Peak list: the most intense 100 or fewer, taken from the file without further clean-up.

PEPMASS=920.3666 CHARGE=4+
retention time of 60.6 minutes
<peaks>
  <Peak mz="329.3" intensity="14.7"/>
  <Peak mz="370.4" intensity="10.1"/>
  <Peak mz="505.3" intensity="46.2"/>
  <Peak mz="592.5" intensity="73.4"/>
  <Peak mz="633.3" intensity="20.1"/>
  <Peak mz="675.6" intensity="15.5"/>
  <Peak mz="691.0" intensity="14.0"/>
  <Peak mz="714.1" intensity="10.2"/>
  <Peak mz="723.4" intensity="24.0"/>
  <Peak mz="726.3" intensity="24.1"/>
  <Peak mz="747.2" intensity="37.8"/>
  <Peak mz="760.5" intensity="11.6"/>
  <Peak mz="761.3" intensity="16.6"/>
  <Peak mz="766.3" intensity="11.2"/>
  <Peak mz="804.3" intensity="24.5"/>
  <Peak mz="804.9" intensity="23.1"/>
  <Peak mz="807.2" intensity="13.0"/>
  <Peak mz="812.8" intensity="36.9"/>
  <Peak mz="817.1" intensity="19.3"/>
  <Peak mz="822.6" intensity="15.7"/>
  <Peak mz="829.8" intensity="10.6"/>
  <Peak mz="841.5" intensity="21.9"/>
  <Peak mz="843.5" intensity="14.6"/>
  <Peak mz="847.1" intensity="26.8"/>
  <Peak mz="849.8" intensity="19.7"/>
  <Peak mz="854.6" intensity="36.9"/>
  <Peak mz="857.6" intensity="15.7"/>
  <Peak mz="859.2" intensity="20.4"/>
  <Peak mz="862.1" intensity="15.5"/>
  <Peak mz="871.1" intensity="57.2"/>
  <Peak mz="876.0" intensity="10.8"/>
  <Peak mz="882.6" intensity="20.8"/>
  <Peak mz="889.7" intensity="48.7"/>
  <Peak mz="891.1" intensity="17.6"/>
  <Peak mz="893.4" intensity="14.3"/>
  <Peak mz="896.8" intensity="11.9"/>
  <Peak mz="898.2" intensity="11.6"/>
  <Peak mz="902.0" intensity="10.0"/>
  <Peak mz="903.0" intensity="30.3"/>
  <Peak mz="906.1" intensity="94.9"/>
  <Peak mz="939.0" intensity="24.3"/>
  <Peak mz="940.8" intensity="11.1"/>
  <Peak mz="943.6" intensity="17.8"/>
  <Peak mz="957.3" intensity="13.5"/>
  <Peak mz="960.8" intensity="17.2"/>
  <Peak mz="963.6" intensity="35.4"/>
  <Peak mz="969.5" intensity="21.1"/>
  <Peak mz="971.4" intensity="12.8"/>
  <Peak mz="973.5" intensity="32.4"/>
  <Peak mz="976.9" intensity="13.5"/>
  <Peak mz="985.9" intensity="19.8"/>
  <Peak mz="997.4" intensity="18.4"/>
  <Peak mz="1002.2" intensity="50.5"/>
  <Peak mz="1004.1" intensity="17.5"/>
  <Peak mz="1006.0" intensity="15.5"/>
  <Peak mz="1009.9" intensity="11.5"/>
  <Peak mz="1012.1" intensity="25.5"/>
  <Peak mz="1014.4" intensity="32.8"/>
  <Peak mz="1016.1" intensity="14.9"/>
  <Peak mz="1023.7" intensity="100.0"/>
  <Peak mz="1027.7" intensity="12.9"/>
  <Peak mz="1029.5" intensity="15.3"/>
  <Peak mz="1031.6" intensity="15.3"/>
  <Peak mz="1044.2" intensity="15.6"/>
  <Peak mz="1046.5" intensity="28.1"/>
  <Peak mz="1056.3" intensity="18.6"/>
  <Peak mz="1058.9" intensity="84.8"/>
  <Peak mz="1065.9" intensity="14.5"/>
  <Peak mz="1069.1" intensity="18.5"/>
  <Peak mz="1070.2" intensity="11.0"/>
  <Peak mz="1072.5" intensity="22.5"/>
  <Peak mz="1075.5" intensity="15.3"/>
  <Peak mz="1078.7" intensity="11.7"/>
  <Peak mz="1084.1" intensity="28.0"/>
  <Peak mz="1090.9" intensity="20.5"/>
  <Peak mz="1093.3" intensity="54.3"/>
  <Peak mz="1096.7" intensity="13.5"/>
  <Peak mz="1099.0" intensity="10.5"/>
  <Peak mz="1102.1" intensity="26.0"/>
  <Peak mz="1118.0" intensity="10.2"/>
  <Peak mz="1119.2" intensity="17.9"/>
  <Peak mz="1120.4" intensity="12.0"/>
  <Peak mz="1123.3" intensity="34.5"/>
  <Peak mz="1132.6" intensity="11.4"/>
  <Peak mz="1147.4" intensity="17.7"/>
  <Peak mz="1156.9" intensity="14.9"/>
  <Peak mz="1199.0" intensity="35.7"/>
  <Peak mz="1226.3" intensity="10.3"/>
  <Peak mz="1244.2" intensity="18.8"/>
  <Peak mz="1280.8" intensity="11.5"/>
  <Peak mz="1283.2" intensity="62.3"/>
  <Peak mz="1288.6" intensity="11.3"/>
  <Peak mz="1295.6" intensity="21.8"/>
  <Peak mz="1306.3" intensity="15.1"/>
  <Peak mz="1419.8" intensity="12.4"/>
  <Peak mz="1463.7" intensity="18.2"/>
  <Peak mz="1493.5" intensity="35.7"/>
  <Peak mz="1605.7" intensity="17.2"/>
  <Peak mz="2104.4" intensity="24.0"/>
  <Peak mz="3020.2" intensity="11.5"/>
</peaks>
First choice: VYEIGAQC[Carbamidomethyl]SDC[Carbamidomethyl]PINTC[Carbamidomethyl]C[Carbamidomethyl]GSSC[Carbamidomethyl]GMQTSYSGLC[Carbamidomethyl]R, strong
Error: -1.9 ppm
Cleavages seen: 9 of 31
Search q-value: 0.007
Observed mass: 3677.437 Da
Fragment ions:
592.5	y5
943.6	y8
906.1	y16++
985.9	y17++
1093.3	y19++
633.3	b6
761.3	b7
1123.3	b10
1283.2	b11
1493.5	b13
747.2	b13++
896.8	y16-H2O++
976.9	y17-H2O++
1006.0	b17-H2O++
1295.6	b23-H2O++
893.4	a8
505.3	y4 or b4

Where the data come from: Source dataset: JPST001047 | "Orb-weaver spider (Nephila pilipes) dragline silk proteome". Taxon: Nephila pilipes. Sample details: material: dragline silk. For digestion, trypsin was used. Tandem mass spectra were obtained on LTQ Orbitrap. Fragment m/z values are accurate only to about 0.5.